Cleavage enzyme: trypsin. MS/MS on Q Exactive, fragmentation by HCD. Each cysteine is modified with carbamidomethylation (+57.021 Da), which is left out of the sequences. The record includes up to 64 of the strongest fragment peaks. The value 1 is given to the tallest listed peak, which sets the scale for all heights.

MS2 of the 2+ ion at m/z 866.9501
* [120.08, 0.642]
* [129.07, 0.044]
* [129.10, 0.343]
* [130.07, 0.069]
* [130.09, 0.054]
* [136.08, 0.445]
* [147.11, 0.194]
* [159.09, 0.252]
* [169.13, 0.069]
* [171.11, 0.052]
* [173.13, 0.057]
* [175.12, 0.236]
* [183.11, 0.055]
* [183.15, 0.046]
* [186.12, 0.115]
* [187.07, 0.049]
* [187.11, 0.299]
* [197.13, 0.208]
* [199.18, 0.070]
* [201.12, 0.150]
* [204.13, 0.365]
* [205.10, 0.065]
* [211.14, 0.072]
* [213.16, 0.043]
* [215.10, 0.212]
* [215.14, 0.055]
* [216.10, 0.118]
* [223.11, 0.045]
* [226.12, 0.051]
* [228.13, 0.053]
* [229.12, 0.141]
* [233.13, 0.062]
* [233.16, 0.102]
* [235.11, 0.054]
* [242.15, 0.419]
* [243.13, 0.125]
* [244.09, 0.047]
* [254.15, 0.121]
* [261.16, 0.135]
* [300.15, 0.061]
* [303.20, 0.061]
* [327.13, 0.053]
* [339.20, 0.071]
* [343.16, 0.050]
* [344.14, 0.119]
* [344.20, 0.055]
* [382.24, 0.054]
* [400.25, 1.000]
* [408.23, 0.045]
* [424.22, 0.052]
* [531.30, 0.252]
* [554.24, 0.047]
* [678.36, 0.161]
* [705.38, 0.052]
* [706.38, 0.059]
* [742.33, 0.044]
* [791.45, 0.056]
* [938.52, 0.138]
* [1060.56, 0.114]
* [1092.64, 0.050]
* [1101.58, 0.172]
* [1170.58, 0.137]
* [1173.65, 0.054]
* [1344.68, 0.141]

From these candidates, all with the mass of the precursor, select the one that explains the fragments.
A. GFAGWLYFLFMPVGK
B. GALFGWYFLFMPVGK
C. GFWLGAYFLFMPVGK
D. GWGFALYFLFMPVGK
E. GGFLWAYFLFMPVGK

Candidate B, GALFGWYFLFMPVGK. b and y ions matched to peaks: 10 for A, 12 for B, 10 for C, 9 for D and 9 for E.

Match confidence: secure
What each peak is:
imm. F: 120.08
b2: 129.07
y1-H2O: 129.10
y1-NH3: 130.09
imm. Y: 136.08
y1: 147.11
imm. W: 159.09
internal PV-CO: 169.13
y2-H2O: 186.12
y2-NH3: 187.11
internal PV: 197.13
y2: 204.13
internal FG: 205.10
internal LF-CO: 233.16
b3: 242.15
internal PVG: 254.15
internal LF: 261.16
y3: 303.20
y4-H2O: 382.24
y4: 400.25
internal FLF: 408.23
internal YFL: 424.22
y5: 531.30
internal FGWY: 554.24
y6: 678.36
y7: 791.45
y8: 938.52
y9: 1101.58
y11: 1344.68